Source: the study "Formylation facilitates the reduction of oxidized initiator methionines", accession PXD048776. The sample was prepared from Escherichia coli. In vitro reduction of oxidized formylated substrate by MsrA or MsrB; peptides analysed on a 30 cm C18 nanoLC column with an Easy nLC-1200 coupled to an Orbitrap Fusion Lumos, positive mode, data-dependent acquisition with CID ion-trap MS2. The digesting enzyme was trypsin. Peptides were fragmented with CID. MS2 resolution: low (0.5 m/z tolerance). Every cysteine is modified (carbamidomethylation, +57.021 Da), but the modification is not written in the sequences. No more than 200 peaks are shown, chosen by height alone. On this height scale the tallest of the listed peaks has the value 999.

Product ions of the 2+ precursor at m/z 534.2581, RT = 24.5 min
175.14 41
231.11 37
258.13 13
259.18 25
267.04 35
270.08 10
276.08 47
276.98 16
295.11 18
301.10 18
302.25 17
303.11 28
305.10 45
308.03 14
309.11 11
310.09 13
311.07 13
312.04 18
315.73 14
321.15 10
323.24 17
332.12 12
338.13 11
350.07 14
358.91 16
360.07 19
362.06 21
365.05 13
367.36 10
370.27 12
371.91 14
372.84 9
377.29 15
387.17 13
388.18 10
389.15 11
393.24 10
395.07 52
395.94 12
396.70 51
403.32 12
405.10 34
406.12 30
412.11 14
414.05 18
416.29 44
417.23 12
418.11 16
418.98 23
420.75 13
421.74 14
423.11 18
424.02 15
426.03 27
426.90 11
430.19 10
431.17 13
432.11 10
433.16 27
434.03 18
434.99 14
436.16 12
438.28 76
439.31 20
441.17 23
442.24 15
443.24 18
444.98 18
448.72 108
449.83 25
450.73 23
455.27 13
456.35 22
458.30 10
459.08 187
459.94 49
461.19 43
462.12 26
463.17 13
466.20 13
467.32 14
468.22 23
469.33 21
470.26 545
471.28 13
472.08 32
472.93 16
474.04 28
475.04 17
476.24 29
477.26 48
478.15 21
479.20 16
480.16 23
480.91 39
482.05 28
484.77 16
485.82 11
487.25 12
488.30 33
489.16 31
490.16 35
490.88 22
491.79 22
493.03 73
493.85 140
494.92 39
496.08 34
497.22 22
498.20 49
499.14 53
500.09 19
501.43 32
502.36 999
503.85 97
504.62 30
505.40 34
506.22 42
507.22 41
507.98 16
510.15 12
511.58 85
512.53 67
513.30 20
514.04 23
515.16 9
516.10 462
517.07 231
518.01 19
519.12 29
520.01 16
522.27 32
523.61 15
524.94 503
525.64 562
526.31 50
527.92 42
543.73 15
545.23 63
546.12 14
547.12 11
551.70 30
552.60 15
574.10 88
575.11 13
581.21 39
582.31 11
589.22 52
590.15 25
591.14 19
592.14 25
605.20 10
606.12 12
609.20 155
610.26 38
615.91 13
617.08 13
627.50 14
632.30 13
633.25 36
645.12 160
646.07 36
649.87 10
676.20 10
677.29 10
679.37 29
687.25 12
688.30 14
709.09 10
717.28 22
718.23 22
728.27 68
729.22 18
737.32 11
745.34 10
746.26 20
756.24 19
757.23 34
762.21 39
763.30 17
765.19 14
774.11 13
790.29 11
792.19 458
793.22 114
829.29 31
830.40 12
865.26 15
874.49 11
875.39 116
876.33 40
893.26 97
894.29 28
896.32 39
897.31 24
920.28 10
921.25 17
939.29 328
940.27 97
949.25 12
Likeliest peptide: KFFADM(+15.99)HR
Certainty: 0.99
Mass error: -0.2 ppm
Share of listed intensity explained: 33%
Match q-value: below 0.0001
Observed mass: 1066.502 Da
Explained peaks:
mz,ion
276.08,b2
395.07,a3
405.10,b3-H2O
459.08,y3
459.94,y3 M+1
470.26,y7^2
476.24,b4-H2O
524.94,parent-H2O^2
574.10,y4
575.11,y4 M+1
592.14,b5-NH3
609.20,b5
610.26,b5 M+1
645.12,y5
646.07,y5 M+1
792.19,y6
793.22,y6 M+1
875.39,b7-H2O
893.26,b7
894.29,b7 M+1
939.29,y7
940.27,y7 M+1